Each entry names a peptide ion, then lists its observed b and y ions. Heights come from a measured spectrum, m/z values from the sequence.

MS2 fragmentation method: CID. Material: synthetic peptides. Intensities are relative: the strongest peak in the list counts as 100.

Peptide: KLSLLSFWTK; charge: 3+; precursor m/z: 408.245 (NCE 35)
278.20 | 46% b5(2+)
291.16 | 21% y4(2+)
321.71 | 32% b6(2+)
334.67 | 100% y5(2+)
391.22 | 21% y6(2+)
395.25 | 7% b7(2+)
434.24 | 25% y3
442.30 | 93% b4
488.29 | 4% b8(2+)
538.81 | 11% b9(2+)
547.82 | 11% y9(2+)
555.39 | 64% b5
581.31 | 32% y4
642.42 | 11% b6
668.34 | 93% y5

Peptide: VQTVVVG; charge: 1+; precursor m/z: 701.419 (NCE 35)
228.13 | 2% b2
329.18 | 2% b3
373.24 | 2% y4
428.25 | 15% b4
474.29 | 5% y5
527.32 | 53% b5
602.35 | 1% y6
626.39 | 100% b6

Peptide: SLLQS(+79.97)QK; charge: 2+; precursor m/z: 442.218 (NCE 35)
147.11 | 3% y1
201.12 | 41% b2
275.17 | 3% y2
314.21 | 36% b3
342.16 | 13% y5(2+)
398.70 | 9% y6(2+)
570.23 | 21% y4
683.31 | 100% y5
737.32 | 3% b6

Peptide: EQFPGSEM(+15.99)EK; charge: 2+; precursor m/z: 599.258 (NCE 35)
258.11 | 4% b2
397.17 | 48% y7(2+)
405.18 | 6% b3
423.19 | 3% y3
470.71 | 23% y8(2+)
552.23 | 6% y4
639.27 | 4% y5
696.29 | 9% y6
775.33 | 4% b7
793.34 | 100% y7
940.41 | 14% y8